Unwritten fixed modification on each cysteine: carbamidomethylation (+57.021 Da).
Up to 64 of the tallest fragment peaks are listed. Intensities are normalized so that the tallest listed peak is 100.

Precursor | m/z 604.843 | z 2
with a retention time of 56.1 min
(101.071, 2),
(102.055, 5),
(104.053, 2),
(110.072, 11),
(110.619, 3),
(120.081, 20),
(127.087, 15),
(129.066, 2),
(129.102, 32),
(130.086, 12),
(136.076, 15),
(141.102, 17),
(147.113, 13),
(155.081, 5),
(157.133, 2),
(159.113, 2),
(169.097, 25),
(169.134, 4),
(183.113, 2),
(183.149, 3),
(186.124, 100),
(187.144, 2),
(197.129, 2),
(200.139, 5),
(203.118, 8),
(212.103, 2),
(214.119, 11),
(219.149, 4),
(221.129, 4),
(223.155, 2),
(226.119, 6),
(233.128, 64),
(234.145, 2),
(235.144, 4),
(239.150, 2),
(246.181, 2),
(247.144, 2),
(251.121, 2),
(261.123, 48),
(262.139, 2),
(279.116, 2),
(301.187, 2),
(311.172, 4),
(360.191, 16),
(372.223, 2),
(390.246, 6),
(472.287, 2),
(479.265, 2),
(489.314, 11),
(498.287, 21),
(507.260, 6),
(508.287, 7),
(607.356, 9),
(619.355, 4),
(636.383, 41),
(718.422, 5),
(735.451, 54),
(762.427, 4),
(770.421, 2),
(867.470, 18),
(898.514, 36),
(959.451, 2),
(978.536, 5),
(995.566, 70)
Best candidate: NVPYVFVRSK, probability 99%
Mods: none; Formula: C57H89N15O14; Calculated monoisotopic mass: 1207.6713 Da; Bonds covered: 8 of 9; Protein match: NHP2-like protein 1 (Snu13, Q9D0T1); Taxon: Mus musculus; Order not fixed by the main ion series: N1-V2
Fragment ions: 147.113 -> y_1, 234.145 -> y_2, 390.246 -> y_3, 489.314 -> y_4, 636.383 -> y_5, 735.451 -> y_6, 898.514 -> y_7, 995.566 -> y_8, 498.287 -> y_8(2+), 214.119 -> b_2, 311.172 -> b_3, 129.102 -> y_1-H2O, 130.086 -> y_1-NH3, 472.287 -> y_4-NH3, 619.355 -> y_5-NH3, 718.422 -> y_6-NH3, 978.536 -> y_8-NH3, 479.265 -> b_8-H2O(2+), 186.124 -> a_2, 169.134 -> internal VP-CO, 197.129 -> internal VP, 219.149 -> internal VF-CO, 233.128 -> internal PY-CO, 247.144 -> internal VF, 261.123 -> internal PY, 360.191 -> internal VPY, 507.260 -> internal PYVF, 762.427 -> internal PYVFVR, 120.081 -> immonium F, 136.076 -> immonium Y

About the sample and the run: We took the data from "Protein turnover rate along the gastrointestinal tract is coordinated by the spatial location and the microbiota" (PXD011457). This sample is of Mus musculus origin. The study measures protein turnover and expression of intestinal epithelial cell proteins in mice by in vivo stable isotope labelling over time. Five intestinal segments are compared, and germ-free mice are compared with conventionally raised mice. Experimental condition: fraction: SAX fraction pH 11. The proteins were cleaved with trypsin. Fragmentation method: HCD.